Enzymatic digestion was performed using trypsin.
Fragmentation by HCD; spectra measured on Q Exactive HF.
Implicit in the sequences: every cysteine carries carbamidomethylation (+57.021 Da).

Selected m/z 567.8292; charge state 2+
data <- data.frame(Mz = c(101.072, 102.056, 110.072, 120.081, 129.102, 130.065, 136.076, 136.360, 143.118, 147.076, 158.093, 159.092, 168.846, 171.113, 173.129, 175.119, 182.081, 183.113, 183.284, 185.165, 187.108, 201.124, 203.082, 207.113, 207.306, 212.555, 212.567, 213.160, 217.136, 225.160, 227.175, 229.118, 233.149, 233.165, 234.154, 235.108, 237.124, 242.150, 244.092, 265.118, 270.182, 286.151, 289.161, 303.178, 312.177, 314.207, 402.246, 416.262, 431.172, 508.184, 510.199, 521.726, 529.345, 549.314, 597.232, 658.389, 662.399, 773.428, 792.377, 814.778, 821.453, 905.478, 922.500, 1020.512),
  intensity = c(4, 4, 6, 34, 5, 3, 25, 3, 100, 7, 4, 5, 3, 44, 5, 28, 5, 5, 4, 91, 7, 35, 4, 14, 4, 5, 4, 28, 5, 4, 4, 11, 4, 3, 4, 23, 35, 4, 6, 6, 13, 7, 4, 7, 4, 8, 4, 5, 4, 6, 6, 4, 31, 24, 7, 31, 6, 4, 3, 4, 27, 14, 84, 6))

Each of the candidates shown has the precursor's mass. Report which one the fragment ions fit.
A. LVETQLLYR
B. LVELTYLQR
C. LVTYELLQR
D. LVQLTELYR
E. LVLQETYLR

Chosen: C (LVTYELLQR).

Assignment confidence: 0.99
Matched peaks: [(185.165, "a2"), (922.500, "y7"), (201.124, "internal VT"), (237.124, "internal TY-CO"), (529.345, "y4"), (658.389, "y5"), (213.160, "b2"), (175.119, "y1"), (821.453, "y6"), (136.076, "imm(Y)"), (905.478, "y7-NH3"), (314.207, "b3"), (303.178, "y2"), (286.151, "y2-NH3"), (265.118, "internal TY"), (173.129, "internal VT-CO"), (183.113, "internal VT-H2O"), (416.262, "y3"), (242.150, "internal LQ"), (101.072, "imm(Q)"), (227.175, "internal LL"), (158.093, "y1-NH3"), (102.056, "imm(E)")]